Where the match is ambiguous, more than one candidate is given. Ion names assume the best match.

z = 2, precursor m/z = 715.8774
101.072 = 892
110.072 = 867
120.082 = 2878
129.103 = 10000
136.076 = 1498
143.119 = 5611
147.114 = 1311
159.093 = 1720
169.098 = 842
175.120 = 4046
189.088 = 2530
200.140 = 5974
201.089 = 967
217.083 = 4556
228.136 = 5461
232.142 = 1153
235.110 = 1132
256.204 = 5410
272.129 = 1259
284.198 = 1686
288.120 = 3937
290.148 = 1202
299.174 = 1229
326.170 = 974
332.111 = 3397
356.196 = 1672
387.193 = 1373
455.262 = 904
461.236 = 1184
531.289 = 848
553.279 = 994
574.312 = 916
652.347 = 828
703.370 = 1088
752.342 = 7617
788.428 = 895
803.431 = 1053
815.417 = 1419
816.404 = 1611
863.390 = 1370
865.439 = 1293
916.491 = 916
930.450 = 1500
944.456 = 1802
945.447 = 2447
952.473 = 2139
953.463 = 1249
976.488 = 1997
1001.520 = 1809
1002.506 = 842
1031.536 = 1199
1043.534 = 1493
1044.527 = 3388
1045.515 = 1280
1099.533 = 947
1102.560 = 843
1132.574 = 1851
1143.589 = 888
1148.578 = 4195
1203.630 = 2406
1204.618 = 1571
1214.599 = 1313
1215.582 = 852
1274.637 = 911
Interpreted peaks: 147.114 -> y1; 461.236 -> y4; 574.312 -> y5; 703.370 -> y6; 863.390 -> y7; 976.488 -> y8; 1132.574 -> y10; 1203.630 -> y11; 1274.637 -> y12; 228.136 -> b2; 299.174 -> b3; 356.196 -> b4; 455.262 -> b5; 129.103 -> a1; 200.140 -> a2; 101.072 -> immonium Q
Suggested sequence: [Carbamidomethyl]-VAAGVLC[Carbamidomethyl]ELAQDK 80%
Neutral mass: 1429.740 Da

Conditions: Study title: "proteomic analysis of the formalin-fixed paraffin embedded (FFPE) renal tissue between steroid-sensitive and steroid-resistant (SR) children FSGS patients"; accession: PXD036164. The sample originates from Homo sapiens. Experimental condition: material: kidney biopsy, formalin-fixed paraffin-embedded; clinical group: focal segmental glomerulosclerosis (children). Proteolysis: trypsin. Spectra from Q Exactive HF, fragmentation method HCD.